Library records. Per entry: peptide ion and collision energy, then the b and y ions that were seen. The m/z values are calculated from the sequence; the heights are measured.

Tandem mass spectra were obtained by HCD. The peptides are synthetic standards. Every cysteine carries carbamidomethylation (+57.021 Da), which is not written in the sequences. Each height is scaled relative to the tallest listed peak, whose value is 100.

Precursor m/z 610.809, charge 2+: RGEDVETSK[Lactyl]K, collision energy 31
147.113/100% (y1)
343.172/7% (b3)
343.659/1% (b6²⁺)
347.229/51% (y2)
394.183/1% (b7²⁺)
434.261/20% (y3)
437.699/1% (b8²⁺)
439.727/1% (y7²⁺)
458.199/55% (b4)
504.248/1% (y8²⁺)
535.309/30% (y4)
557.268/17% (b5)
664.351/5% (y5)
686.310/53% (b6)
763.420/33% (y6)
787.358/24% (b7)
874.390/47% (b8)
878.447/4% (y7)
1007.489/1% (y8)
1064.511/5% (y9)
1074.506/52% (b9)

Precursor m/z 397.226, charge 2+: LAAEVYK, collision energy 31
147.113/29% (y1)
185.128/49% (b2)
256.166/3% (b3)
310.176/42% (y2)
340.684/1% (y6²⁺)
385.208/2% (b4)
409.245/16% (y3)
538.287/12% (y4)
609.324/100% (y5)
680.361/95% (y6)

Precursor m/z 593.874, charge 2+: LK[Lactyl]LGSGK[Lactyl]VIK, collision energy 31
147.113/14% (y1)
260.197/5% (y2)
314.207/75% (b2)
359.265/6% (y3)
414.745/1% (b7²⁺)
427.292/7% (b3)
559.381/2% (y4)
571.345/1% (b5)
616.403/6% (y5)
703.435/8% (y6)
760.456/49% (y7)
828.483/2% (b7)
873.540/100% (y8)
927.551/1% (b8)
1073.656/6% (y9)

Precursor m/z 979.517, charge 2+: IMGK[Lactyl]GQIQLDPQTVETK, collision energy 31
147.113/26% (y1)
245.132/19% (b2)
248.160/16% (y2)
302.153/4% (b3)
377.203/15% (y3)
459.232/2% (y8²⁺)
502.269/14% (b4)
559.291/3% (b5)
636.346/4% (y11²⁺)
687.349/15% (b6)
691.361/2% (b12²⁺)
700.375/4% (y12²⁺)
705.378/6% (y6)
800.433/7% (b7)
802.430/100% (y7)
917.457/28% (y8)
922.975/3% (y16²⁺)
928.492/7% (b8)
1030.542/25% (y9)
1041.576/2% (b9)
1156.603/6% (b10)
1158.600/19% (y10)
1253.656/1% (b11)
1271.684/18% (y11)
1381.714/1% (b12)
1399.743/3% (y12)
1456.764/17% (y13)
1713.902/3% (y15)
1844.942/1% (y16)

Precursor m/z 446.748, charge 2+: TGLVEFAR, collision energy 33
159.076/26% (b2)
175.119/23% (y1)
246.156/5% (y2)
272.160/25% (b3)
311.171/1% (y5²⁺)
371.229/1% (b4)
393.224/31% (y3)
522.267/80% (y4)
621.336/100% (y5)
734.420/23% (y6)
791.441/28% (y7)

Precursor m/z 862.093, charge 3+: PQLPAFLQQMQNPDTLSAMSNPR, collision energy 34
175.119/44% (y1)
226.119/85% (b2)
272.172/30% (y2)
339.203/49% (b3)
386.215/11% (y3)
473.247/19% (y4)
507.293/14% (b5)
604.287/30% (y5)
654.361/48% (b6)
675.324/29% (y6)
762.356/100% (y7)
767.445/20% (b7)
875.440/25% (y8)
895.504/9% (b8)
976.488/35% (y9)
1023.562/8% (b9)
1091.515/16% (y10)
1188.568/94% (y11)
1282.661/7% (b11)
1302.611/30% (y12)
1396.704/10% (b12)
1430.669/8% (y13)